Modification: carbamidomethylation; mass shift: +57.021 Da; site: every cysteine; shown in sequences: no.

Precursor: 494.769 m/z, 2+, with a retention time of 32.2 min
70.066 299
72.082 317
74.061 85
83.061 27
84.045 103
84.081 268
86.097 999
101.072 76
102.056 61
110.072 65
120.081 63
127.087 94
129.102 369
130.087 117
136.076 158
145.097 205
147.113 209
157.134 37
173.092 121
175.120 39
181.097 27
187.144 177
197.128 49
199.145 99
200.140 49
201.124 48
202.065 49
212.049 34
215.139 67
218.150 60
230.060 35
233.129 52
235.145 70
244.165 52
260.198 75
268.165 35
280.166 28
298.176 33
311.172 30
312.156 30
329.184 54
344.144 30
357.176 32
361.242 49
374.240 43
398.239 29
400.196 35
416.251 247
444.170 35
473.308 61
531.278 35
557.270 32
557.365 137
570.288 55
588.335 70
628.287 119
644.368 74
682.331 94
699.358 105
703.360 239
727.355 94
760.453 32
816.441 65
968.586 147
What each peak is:
Imm-L/I	86.097
y1-H2O	129.102
Imm-V	72.082
Imm-K-NH3	84.081
y6	703.360
y1	147.113
a2	145.097
b2	173.092
y1-NH3	130.087
Imm-T	74.061
y2	260.198
y5	588.335
y7	816.441
y4	473.308
y3	374.240
b3-H2O	268.165
internal DDVN	444.170
internal LDD	344.144
Possible identities:
- ATLDDVNIK | secure, 99%
Mods: none | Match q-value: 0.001 | Source protein: Asr2p (ASR2, A0A1D8PTU7) | Residues: 53-61 | Observed mass: 987.523 Da

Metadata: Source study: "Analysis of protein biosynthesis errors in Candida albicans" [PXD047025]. The sample analysed here came from Candida albicans. Recorded for this sample: strain: T0; genotype: wild type; material: cells; medium: YPD; time: exponential phase (OD 1.0-1.5). Digestion of the proteins employed trypsin. Instrument = Q Exactive.